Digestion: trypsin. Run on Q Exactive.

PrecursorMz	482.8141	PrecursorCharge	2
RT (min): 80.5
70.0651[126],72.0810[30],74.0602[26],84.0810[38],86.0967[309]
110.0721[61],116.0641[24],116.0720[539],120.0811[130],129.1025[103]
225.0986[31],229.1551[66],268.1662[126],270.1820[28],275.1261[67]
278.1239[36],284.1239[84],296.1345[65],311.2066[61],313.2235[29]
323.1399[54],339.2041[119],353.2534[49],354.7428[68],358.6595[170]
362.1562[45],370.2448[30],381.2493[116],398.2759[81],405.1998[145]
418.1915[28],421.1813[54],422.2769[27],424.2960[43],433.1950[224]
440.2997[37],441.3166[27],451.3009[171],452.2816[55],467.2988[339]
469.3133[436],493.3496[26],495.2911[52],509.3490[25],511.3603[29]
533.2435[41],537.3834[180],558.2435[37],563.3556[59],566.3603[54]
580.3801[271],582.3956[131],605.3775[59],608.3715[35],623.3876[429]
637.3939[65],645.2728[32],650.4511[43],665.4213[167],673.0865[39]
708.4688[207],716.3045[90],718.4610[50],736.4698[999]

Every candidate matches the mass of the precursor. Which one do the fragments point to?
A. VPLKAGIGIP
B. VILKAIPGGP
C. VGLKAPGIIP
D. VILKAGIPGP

Choice C, VGLKAPGIIP.

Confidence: 0.99
Peak assignments:
736.47	b8
116.07	y1
469.31	b5
623.39	b7
86.10	Imm-L/I
451.30	b5-H2O
70.07	Imm-P
268.17	internal PGI
339.20	internal APGI
381.25	b4-NH3
129.10	a2
398.28	b4
229.16	y2
605.38	b7-H2O
452.28	b5-NH3
566.36	b6
718.46	b8-H2O
84.08	Imm-K-NH3
72.08	Imm-V
370.24	internal GLKA
313.22	internal LKA
270.18	b3
441.32	a5